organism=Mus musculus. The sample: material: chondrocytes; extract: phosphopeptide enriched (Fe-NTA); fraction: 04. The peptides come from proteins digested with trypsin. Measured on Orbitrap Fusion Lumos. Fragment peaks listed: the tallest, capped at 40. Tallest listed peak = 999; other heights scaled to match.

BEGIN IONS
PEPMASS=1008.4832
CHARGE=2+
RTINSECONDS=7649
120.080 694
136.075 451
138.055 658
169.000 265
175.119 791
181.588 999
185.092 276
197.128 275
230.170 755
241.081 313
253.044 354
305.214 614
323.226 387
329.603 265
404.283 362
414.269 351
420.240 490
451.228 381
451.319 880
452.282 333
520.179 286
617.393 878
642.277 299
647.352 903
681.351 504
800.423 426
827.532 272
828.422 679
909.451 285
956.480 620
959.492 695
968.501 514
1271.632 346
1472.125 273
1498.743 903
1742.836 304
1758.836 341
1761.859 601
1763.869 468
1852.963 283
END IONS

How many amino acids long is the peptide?
Peptide length = 13 residues.

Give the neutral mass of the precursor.
Subtract 1.00728 from the m/z and multiply the result by 2: 2014.952 Da.

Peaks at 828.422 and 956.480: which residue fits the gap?
The distance between the peaks is 128.058, which fits the residue mass of glutamine (Q), 128.059.

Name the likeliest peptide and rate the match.
[TMTpro]-DNFFQVFS[Phospho]PVFER - almost certain, 99%

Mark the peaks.
* 120.080 = imm. F
* 175.119 = y1
* 305.214 = cleaved tag
* 420.240 = b1
* 451.228 = y3
* 647.352 = y5
* 681.351 = b3
* 800.423 = a4
* 828.422 = b4
* 956.480 = b5
* 959.492 = p-H3PO4^2+
* 1271.632 = b8-H3PO4
* 1498.743 = y12-H3PO4

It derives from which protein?
DnaJ homolog subfamily C member 2 (Dnajc2, P54103), residues 176 to 188.

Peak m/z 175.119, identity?
m/z 175.119 is y1: the last residue (R), charge 1+.

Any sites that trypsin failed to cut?
No missed sites.

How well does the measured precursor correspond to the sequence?
By calculation the m/z is 1008.4830, which means an error of +0.2 ppm.